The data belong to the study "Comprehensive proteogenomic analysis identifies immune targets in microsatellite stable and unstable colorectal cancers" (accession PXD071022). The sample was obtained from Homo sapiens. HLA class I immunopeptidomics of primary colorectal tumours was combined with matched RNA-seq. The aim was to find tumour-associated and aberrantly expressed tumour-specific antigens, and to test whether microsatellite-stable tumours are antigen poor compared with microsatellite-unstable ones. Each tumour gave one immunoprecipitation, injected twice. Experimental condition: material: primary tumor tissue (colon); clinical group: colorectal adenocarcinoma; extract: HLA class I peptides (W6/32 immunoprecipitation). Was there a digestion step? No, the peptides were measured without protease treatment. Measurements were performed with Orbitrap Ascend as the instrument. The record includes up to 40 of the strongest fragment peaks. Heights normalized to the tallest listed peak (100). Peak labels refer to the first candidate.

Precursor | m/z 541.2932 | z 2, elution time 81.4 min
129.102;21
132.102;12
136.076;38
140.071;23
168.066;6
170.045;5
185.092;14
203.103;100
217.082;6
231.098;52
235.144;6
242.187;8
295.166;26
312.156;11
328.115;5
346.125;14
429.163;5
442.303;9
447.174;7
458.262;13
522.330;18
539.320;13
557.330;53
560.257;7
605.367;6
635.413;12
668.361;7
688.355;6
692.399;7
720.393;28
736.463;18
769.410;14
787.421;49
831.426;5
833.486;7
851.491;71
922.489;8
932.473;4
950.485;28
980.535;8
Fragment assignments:
132.10,y1
295.17,y2
522.33,y4
635.41,y5
736.46,y6
851.49,y7
980.54,y8
231.10,b2
346.13,b3
447.17,b4
560.26,b5
688.36,b6
787.42,b7
950.49,b8
833.49,y7-H2O
328.12,b3-H2O
429.16,b4-H2O
769.41,b7-H2O
932.47,b8-H2O
203.10,a2
922.49,a8
217.08,internal-DT
242.19,internal-LK
442.30,internal-TLKV
458.26,internal-DTLK
136.08,imm. Y
Candidates:
  TEDTLKVYL 99%
Modified residues: none
Molecular formula: C49H80N10O17
Calculated mass: 1080.5703 Da
Explained intensity: 73%
Backbone bonds with an ion: 8 of 8
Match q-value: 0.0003
From protein: Collagen alpha-3(VI) chain (COL6A3, P12111)
Position in protein: 1926-1934
Taxon: Homo sapiens
Residues the ladder does not order: none